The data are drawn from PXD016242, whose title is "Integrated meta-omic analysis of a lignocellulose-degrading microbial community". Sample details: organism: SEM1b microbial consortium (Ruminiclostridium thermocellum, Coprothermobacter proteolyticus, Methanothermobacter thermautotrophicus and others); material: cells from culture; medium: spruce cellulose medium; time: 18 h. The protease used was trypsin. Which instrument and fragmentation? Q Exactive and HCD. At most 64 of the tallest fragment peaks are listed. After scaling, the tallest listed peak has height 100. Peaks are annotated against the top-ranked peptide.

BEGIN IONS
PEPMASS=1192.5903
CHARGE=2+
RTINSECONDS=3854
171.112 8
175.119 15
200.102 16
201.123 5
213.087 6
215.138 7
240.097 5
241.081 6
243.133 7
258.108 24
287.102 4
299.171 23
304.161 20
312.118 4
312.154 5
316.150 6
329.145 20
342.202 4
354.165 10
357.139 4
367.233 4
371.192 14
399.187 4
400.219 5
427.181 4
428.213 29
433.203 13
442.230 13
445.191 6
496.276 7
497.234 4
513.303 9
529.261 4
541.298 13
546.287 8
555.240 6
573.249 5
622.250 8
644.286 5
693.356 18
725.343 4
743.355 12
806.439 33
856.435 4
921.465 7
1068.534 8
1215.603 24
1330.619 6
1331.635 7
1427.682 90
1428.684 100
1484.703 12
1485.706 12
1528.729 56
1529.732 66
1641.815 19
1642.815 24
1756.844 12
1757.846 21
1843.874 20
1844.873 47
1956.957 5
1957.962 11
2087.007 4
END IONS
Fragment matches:
175.119,y1 +R
304.161,y2 +E
433.203,y3 +E
546.287,y4 +I
693.356,y5 +F
806.439,y6 +I
921.465,y7 +D
1068.534,y8 +F
1215.603,y9 +F
1330.619,y10 +D
1427.682,y11 +P
1528.729,y12 +T
1641.815,y13 +I
1756.844,y14 +D
1843.874,y15 +S
1956.957,y16 +L
171.112,b2 +VA
299.171,b3 +Q
428.213,b4 +E
541.298,b5 +L
743.355,b7 +SD
856.435,b8 +I
529.261,y4-17
725.343,b7-18
400.219,a4
513.303,a5
200.102,internal AQ
201.123,internal LS
213.087,internal PD
215.138,internal IT
240.097,internal QE-18
243.133,internal EL
258.108,internal QE
316.150,internal LSD
329.145,internal AQE
371.192,internal QEL
442.230,internal AQEL
445.191,internal ELSD
622.250,internal PDFFD
1428.684,y11 isotope
1529.732,y12 isotope
1642.815,y13 isotope
1757.846,y14 isotope
1957.962,y16 isotope
What it could be: {"VAQELSDITPDFFDIFIEER": 0.99}
Modifications: none | Elemental formula: C109H162N24O36 | Monoisotopic mass: 2383.1584 Da | Mass error: +3.2 ppm | Share of listed intensity explained: 84% | Bond coverage: 18 of 19 | Species: Coprothermobacter proteolyticus